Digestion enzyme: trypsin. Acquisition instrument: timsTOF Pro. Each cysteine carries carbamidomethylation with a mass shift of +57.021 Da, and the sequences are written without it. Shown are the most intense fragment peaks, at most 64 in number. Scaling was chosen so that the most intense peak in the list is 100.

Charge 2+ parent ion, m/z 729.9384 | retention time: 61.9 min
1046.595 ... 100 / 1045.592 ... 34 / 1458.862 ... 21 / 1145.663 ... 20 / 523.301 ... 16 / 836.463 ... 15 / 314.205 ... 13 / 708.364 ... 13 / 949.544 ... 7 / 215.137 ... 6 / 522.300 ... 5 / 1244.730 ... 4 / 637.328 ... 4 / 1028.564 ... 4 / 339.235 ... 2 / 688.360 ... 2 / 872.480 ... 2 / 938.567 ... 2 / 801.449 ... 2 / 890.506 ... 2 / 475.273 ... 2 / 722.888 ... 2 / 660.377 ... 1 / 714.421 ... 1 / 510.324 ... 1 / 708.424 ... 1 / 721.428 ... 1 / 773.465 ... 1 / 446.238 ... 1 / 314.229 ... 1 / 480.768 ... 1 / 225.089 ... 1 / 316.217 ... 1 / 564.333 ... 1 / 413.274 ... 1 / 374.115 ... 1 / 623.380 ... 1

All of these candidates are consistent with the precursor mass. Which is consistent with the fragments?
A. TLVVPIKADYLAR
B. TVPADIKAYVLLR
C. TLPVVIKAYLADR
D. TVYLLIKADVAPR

TLVVPIKADYLAR, listed as A. b and y ion matches: 13 for A, 0 for B, 8 for C and 0 for D.

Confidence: firm, 99%
Fragment matches:
y4 522.300
y5 637.328
y6 708.364
y7 836.463
y8 949.544
y8++ 475.273
y9 1046.595
y10 1145.663
y11 1244.730
b2 215.137
b3 314.205
b4 413.274
b5 510.324
y10-H2O++ 564.333
precursor-NH3++ 721.428
precursor 1458.862
internal PIK 339.235
internal PIKADY 688.360